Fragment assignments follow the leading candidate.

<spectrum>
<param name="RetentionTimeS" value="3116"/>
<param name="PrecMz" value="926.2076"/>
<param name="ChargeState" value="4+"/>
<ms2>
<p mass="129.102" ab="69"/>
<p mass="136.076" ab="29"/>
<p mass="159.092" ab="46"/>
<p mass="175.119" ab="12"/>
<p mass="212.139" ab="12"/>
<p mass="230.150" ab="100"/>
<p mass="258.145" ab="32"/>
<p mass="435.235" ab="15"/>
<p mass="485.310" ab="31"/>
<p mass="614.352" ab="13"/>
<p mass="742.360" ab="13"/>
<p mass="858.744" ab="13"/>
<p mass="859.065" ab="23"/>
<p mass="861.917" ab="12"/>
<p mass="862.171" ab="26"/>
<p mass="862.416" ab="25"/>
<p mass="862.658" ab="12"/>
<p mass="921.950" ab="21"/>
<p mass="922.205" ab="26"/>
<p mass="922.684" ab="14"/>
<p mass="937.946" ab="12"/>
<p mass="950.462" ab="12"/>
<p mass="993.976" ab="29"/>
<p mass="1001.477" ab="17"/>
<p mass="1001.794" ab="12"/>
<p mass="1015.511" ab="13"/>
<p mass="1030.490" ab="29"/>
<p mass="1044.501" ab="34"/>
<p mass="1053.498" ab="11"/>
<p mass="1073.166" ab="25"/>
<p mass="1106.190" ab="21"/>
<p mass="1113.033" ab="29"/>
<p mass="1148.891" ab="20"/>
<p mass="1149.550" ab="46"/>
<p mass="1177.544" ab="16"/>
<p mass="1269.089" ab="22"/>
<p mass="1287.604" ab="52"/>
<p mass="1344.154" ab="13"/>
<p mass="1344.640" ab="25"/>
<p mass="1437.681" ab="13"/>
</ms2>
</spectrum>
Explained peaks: 175.119 is y1; 435.235 is y3; 950.462 is y15++; 993.976 is y16++; 1044.501 is y17++; 1113.033 is y18++; 742.360 is y18+++; 1177.544 is y19++; 1287.604 is y21++; 858.744 is y21+++; 1344.154 is y22++; 1073.166 is y27+++; 1106.190 is y28+++; 1148.891 is y29+++; 861.917 is y29++++; 258.145 is b2; 485.310 is b4; 614.352 is b5; 1015.511 is b9; 230.150 is a2; 921.950 is precursor-NH3++++; 136.076 is Imm-Y; 159.092 is Imm-W; 862.171 is y29++++ isotope; 862.416 is y29++++ 2nd isotope; 922.205 is precursor-NH3++++ isotope
Hits:
1) [Carbamidomethyl]-SLKVESGAWIGYEHTSFC[Carbamidomethyl]GQQFILERGEYPR - less likely
Observed mass: 3700.801 Da

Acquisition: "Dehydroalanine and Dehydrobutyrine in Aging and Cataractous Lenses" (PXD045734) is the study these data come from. The sample analysed here came from Homo sapiens. Recorded for this sample: material: lens fiber cells; extract: urea-insoluble fraction; lens region: inner nucleus. Protease used: trypsin. The measurements used Q Exactive as the mass spectrometer and HCD for fragmentation.